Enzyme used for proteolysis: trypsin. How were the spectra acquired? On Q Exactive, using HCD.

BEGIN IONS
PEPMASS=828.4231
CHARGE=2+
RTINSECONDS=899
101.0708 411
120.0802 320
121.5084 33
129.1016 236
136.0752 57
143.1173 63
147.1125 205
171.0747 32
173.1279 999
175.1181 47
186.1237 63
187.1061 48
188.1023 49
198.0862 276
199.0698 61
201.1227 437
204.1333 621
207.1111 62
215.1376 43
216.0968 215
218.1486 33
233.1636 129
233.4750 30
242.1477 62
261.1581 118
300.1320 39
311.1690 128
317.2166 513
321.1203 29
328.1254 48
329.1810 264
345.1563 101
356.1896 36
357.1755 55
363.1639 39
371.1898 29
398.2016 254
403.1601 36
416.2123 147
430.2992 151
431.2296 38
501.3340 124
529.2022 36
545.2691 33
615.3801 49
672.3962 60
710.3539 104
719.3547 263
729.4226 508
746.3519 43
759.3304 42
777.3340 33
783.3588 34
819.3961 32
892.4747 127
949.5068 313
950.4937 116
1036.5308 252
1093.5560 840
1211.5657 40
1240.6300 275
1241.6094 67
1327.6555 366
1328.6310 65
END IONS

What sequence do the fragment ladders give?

The neutral mass of the precursor (m/z 828.4231, 2+) is 1654.832 Da.

We read the y series from the C-terminus, starting from water plus a proton (19.018):
y1 147.1125: +128.0947 = K
y2 204.1333: +57.0208 = G
y3 317.2166: +113.0833 = L/I
y4 430.2992: +113.0826 = L/I
y5 501.3340: +71.0348 = A
y6 615.3801: +114.0461 = N
y7 672.3962: +57.0161 = G
y8 729.4226: +57.0264 = G
y9 892.4747: +163.0521 = Y
y10 949.5068: +57.0321 = G
y11 1036.5308: +87.0240 = S
y12 1093.5560: +57.0252 = G
y13 1240.6300: +147.0740 = F
y14 1327.6555: +87.0255 = S
End of the y ladder to MH+: 328.18 = a gap (residues unknown)

b ladder, read from the N-terminal end, beginning with a proton (1.007):
b2 201.1227: +200.1154 = a gap, perhaps L/I + S, or T + V
b3 329.1810: +128.0583 = Q
b4 416.2123: +87.0313 = S

Sequence with mass gaps: [200.1154]QSFGSGYGGNALLGK. Each L may be isoleucine.

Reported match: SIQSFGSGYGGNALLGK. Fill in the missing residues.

200.1154: SI, 200.116 by calculation
The whole peptide comes to 1654.831 Da, against 1654.832 measured.

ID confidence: very strong
Explained peaks: 173.1279 a2 | 1093.5560 y12 | 204.1333 y2 | 317.2166 y3 | 729.4226 y8 | 201.1227 b2 | 101.0708 Imm-Q | 1327.6555 y14 | 120.0802 Imm-F | 949.5068 y10 | 198.0862 internal QS-H2O | 1240.6300 y13 | 329.1810 b3 | 719.3547 y15-H2O++ | 398.2016 b4-H2O | 1036.5308 y11 | 129.1016 y1-H2O | 216.0968 internal QS | 147.1125 y1 | 430.2992 y4 | 416.2123 b4 | 311.1690 b3-H2O | 892.4747 y9 | 501.3340 y5 | 345.1563 internal QSF-H2O | 186.1237 y2-H2O | 242.1477 internal IQ | 672.3962 y7 | 136.0752 Imm-Y | 615.3801 y6 | 188.1023 internal QS-CO | 187.1061 y2-NH3 | 746.3519 b8-H2O | 363.1639 internal QSF | 356.1896 internal GNAL | 545.2691 b5-H2O